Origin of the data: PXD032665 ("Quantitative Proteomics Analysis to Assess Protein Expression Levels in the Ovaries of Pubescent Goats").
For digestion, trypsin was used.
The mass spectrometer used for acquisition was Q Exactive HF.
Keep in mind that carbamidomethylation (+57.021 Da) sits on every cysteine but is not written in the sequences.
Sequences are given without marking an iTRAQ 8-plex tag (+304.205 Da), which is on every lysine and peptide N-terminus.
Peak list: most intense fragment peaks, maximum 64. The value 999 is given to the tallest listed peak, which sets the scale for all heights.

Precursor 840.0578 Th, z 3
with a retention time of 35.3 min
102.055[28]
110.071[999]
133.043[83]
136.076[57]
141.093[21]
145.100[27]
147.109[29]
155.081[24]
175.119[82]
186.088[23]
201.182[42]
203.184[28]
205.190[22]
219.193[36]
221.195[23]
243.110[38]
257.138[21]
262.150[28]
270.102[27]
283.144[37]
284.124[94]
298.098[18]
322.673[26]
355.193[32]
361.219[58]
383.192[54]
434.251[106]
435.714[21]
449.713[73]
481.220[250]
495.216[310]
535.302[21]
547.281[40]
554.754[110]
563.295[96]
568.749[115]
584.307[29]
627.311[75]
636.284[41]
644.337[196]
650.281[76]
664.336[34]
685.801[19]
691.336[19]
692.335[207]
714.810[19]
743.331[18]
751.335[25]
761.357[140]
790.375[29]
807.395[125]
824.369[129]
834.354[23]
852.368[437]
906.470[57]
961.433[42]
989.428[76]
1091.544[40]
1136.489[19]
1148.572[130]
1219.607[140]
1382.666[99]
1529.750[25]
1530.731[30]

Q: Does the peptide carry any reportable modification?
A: No, there is none to report.

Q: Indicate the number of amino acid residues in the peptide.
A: Residues: 19.

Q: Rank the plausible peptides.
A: EEECHFYAGGQVYPGEVSR
P(correct): 99%

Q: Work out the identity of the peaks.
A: 175.119 (y1+); 262.150 (y2+); 361.219 (y3+); 547.281 (y5+); 644.337 (y6+); 322.673 (y6++); 807.395 (y7+); 906.470 (y8+); 1091.544 (y10+); 1148.572 (y11+); 1219.607 (y12+); 1382.666 (y13+); 1529.750 (y14+); 434.251 (b1+); 563.295 (b2+); 692.335 (b3+); 852.368 (b4+); 989.428 (b5+); 495.216 (b5++); 1136.489 (b6+); 568.749 (b6++); 650.281 (b7++); 685.801 (b8++); 627.311 (y6-NH3+); 790.375 (y7-NH3+); 834.354 (b4-H2O+); 535.302 (a2+); 664.336 (a3+); 824.369 (a4+); 961.433 (a5+); 155.081 (internal PG); 186.088 (internal GQ); 243.110 (internal GGQ); 270.102 (internal CH-CO); 284.124 (internal PGE); 298.098 (internal CH); 383.192 (internal PGEV); 102.055 (Imm-E); 110.071 (Imm-H); 133.043 (Imm-C(cam)); 136.076 (Imm-Y)

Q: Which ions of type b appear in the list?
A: b1, b2, b3, b4, b5, b6, b7 and b8.

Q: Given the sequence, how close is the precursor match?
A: Referenced to the computed m/z of 840.0585, the error is -0.9 ppm.

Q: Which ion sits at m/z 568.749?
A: The peak at m/z 568.749 is the ion b6++, which here means the first 6 residues (EEECHF), charge 2+.

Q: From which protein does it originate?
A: thioredoxin-dependent peroxiredoxin (PRDX4, A0A452FPK6), residues 52 to 70; number of other genes with the same peptide: 1.